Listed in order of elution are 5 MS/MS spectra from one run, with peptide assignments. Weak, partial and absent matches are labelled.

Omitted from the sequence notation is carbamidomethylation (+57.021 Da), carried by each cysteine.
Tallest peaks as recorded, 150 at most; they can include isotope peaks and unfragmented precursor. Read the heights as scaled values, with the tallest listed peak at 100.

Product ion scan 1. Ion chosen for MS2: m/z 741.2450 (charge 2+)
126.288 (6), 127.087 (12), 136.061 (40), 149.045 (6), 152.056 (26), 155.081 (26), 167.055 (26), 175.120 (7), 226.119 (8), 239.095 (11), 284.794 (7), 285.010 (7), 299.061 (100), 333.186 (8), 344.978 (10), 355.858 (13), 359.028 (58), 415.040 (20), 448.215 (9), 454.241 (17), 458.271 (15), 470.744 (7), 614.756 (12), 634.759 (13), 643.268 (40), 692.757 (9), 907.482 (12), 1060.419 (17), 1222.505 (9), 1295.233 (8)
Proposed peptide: GPAS(+79.97)DS(+79.97)ETEDASR
Chance of being right: 40%
Runners-up: GPAS(+79.97)DSET(+79.97)EDASR 25%; GPASDS(+79.97)ET(+79.97)EDASR 25%
Annotation, assuming the first: y1 at 175.120, y3 at 333.186, y4 at 448.215, b2 at 155.081, b3 at 226.119, a2 at 127.087

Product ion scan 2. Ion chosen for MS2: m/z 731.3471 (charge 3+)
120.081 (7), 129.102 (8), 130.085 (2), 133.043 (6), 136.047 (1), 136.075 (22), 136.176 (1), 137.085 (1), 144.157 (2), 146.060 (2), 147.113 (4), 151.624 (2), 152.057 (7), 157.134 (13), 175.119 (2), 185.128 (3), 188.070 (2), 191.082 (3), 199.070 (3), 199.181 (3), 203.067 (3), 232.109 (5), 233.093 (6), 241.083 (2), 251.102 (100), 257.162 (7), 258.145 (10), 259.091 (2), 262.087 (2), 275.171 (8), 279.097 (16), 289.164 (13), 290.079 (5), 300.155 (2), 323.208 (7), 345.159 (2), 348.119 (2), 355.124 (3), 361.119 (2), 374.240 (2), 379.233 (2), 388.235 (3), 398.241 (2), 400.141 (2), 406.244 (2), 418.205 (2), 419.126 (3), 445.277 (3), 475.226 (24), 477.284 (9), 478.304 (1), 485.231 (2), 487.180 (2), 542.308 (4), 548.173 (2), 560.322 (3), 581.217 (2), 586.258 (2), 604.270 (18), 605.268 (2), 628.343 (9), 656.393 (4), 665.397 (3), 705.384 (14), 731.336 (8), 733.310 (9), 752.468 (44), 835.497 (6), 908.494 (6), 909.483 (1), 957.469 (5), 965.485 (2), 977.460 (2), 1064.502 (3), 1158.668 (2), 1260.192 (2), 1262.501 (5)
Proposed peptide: DYSDSTNPGPPKT(+79.97)PPIAVQK
Chance of being right: 90%
Annotation: y1 at 147.113, y2 at 275.171, y3 at 374.240, y4 at 445.277, y7 at 752.468, y11++ at 628.343, y13++ at 705.384, y18++ at 957.469, b2 at 279.097, y1-H2O at 129.102, y1-NH3 at 130.085, y2-H2O at 257.162, y2-NH3 at 258.145, y8-H3PO4 at 835.497, y13-H3PO4++ at 656.393, b3-H2O at 348.119, a2 at 251.102, int. IA-CO at 157.134, int. IA at 185.128, int. SD at 203.067, int. PPK at 323.208, int. PPIA at 379.233, int. PGPPK at 477.284, int. PPIAV at 478.304, immonium Y at 136.075

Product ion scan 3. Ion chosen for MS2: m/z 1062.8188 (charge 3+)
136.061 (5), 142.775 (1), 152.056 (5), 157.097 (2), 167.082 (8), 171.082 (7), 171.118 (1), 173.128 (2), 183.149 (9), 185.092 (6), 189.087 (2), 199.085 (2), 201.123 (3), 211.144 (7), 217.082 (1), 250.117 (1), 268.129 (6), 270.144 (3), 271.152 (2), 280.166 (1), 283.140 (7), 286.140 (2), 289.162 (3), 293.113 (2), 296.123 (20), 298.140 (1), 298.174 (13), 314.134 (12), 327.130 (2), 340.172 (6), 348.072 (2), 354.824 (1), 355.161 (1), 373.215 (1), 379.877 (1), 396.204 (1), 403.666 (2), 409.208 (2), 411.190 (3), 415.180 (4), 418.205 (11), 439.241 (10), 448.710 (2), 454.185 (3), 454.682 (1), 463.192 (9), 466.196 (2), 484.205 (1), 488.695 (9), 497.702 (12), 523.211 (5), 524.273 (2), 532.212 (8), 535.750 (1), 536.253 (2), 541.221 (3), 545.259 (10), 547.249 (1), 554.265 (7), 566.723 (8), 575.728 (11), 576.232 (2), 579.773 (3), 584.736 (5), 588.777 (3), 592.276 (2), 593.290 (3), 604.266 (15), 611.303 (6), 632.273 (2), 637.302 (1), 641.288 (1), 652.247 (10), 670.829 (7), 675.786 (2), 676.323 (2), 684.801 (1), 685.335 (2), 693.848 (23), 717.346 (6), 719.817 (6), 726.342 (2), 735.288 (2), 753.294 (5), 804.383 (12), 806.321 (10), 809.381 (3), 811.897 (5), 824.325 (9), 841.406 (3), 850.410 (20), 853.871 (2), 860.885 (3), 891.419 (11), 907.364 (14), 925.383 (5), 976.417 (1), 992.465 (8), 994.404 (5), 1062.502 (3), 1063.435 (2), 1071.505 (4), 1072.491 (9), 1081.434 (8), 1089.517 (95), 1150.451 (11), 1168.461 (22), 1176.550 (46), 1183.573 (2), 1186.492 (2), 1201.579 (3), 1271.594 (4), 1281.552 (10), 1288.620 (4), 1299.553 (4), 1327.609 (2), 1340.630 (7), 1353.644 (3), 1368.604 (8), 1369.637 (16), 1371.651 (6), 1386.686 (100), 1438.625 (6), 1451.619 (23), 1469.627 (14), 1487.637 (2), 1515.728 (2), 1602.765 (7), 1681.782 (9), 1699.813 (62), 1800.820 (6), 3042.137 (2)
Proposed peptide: RNS(+79.97)VDTATSSSLSTPSEPLSPTSSLGEERN
Chance of being right: 99%
Annotation: y2 at 289.162, y3 at 418.205, y4 at 547.249, y5 at 604.266, y6 at 717.346, y7 at 804.383, y8 at 891.419, y9 at 992.465, y10 at 1089.517, y10++ at 545.259, y11 at 1176.550, y11++ at 588.777, y13 at 1386.686, y13++ at 693.848, y14 at 1515.728, y15 at 1602.765, y16 at 1699.813, y16++ at 850.410, b2 at 271.152, b5 at 652.247, b6 at 753.294, b7 at 824.325, b8 at 925.383, b8++ at 463.192, b12 at 1299.553, b14 at 1487.637, y10-H2O at 1071.505, y10-NH3 at 1072.491, y10-H2O++ at 536.253, y11-H2O++ at 579.773, y13-NH3++ at 685.335, y16-H2O++ at 841.406, b3-H3PO4 at 340.172, b4-H3PO4 at 439.241, b5-H3PO4 at 554.265, b6-H2O at 735.288, b7-H2O at 806.321, b7-H2O++ at 403.666, b8-H2O at 907.364, b8-H2O++ at 454.185, b9-H2O at 994.404, b9-H2O++ at 497.702, b10-H2O at 1081.434, b10-H2O++ at 541.221, b11-H2O at 1168.461, b11-H2O++ at 584.736, b12-H3PO4 at 1201.579, b12-H2O at 1281.552, b13-H3PO4 at 1288.620, b14-H2O at 1469.627, int. PS-CO at 157.097, int. PS-H2O at 167.082, int. SL-CO at 173.128, int. PL-CO at 183.149, int. PS at 185.092, int. TS at 189.087, int. SL at 201.123, int. PL at 211.144, int. DT at 217.082, int. STP-H2O at 268.129, int. PLS-H2O at 280.166, int. STP at 286.140, int. PSE-H2O at 296.123, int. PLS at 298.174, int. PSE at 314.134, int. PSEP at 411.190, int. TPSE at 415.180, int. PSEPL at 524.273, int. PSEPLS at 611.303

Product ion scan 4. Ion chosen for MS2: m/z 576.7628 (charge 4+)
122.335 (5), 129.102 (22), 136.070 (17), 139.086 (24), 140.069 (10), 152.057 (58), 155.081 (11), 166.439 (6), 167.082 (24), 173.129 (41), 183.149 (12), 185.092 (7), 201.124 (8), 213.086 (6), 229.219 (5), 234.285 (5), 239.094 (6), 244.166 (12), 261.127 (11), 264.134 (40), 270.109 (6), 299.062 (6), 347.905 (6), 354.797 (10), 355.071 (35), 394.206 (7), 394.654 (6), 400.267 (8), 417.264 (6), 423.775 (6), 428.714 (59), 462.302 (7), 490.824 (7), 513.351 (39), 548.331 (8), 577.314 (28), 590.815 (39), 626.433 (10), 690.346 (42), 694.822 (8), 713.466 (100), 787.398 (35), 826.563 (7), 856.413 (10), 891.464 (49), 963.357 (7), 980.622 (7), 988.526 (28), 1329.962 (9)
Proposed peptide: ETADS(+79.97)HENNMDGPISLIRPK
Chance of being right: 50%
Runners-up: ET(+79.97)ADSHENNMDGPISLIRPK 40%
Annotation, assuming the first: y2 at 244.166, y3 at 400.267, y4 at 513.351, y5 at 626.433, y6 at 713.466, y7 at 826.563, y8++ at 462.302, y9 at 980.622, y9++ at 490.824, y10++ at 548.331, y1-H2O at 129.102, b2-H2O at 213.086, int. DGP at 270.109

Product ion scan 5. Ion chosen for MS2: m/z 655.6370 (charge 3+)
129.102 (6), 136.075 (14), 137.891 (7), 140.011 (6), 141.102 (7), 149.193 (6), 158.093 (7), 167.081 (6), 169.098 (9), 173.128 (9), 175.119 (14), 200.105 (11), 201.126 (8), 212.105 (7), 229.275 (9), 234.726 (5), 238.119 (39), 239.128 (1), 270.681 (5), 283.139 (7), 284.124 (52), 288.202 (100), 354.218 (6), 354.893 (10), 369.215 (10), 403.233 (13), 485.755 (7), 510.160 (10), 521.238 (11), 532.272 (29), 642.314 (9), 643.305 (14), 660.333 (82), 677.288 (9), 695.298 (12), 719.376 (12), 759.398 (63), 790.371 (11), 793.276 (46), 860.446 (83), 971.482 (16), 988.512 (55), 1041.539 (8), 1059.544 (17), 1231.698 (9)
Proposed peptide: SSS(+79.97)PAPADIAQTVQEDLR
Chance of being right: 60%
Runners-up: SS(+79.97)SPAPADIAQTVQEDLR 20%; S(+79.97)SSPAPADIAQTVQEDLR 15%
Annotation, assuming the first: y1 at 175.119, y2 at 288.202, y3 at 403.233, y4 at 532.272, y5 at 660.333, y6 at 759.398, y7 at 860.446, y8 at 988.512, y9 at 1059.544, b5 at 510.160, b8 at 793.276, y1-NH3 at 158.093, y5-H2O at 642.314, y5-NH3 at 643.305, y8-NH3 at 971.482, y8-H2O++ at 485.755, y9-H2O at 1041.539, y13-H2O++ at 719.376, b8-H3PO4 at 695.298, int. PA-CO at 141.102, int. PA at 169.098, int. AQ at 200.105, int. PAD at 284.124

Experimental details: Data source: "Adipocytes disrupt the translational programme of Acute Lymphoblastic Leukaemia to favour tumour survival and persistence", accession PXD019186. The sample comes from Homo sapiens. Conditions of this sample: strain: Nalm-6; material: leukaemia cells isolated from co-culture; health: acute lymphoblastic leukaemia; medium: RPMI 1640 with 10% FBS; extract: phosphopeptides (TiO2 enrichment). Proteins were proteolysed with trypsin. Acquisition instrument: Q Exactive.